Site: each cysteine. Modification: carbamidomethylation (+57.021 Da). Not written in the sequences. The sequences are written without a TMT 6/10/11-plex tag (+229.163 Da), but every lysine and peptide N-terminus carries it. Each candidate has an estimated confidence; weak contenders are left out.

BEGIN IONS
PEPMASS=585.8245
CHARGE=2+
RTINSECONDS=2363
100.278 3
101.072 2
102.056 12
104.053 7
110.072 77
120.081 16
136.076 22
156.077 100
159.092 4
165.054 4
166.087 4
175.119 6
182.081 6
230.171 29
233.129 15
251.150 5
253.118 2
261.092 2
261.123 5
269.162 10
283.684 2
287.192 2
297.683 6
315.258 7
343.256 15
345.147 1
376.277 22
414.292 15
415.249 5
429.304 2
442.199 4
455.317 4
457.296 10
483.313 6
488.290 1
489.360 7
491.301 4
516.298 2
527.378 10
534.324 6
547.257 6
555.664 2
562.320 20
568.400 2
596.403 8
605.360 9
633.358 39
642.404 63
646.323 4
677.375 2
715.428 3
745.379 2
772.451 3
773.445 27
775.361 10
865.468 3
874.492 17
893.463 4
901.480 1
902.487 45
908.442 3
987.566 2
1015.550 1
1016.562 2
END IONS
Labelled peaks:
ion	m/z
y_1	156.077
y_2	269.162
b_1	343.256
b_2	414.292
b_3	527.378
b_4	642.404
b_5	773.445
b_6	902.487
y_2-18	251.150
a_1	315.258
a_6	874.492
internal ME	261.092
imm E	102.056
imm M	104.053
imm H	110.072
cleaved tag	230.171
What it could be:
  LALDMEIH (confidence 99%)
Modifications: only the fixed ones
Error: +2.3 ppm
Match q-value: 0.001
From protein: Prelamin-A/C (LMNA, P02545)
Residues: 367-374
Organism: Homo sapiens
Precursor neutral mass: 1169.634 Da
Peptide ends: one end was not made by the enzyme
Order not fixed by the main ion series: none

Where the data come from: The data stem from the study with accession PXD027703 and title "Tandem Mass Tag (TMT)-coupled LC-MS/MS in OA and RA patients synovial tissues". Taxonomy: Homo sapiens. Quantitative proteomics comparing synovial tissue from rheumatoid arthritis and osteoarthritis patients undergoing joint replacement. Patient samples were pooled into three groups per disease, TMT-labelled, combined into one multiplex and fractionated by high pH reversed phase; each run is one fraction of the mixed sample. Recorded for this sample: run type: fraction series; material: synovial tissue; mixed groups: rheumatoid arthritis pools and osteoarthritis pools; extract: high pH reversed-phase peptide fraction. The enzyme used for digestion was trypsin. Acquired on Q Exactive with HCD.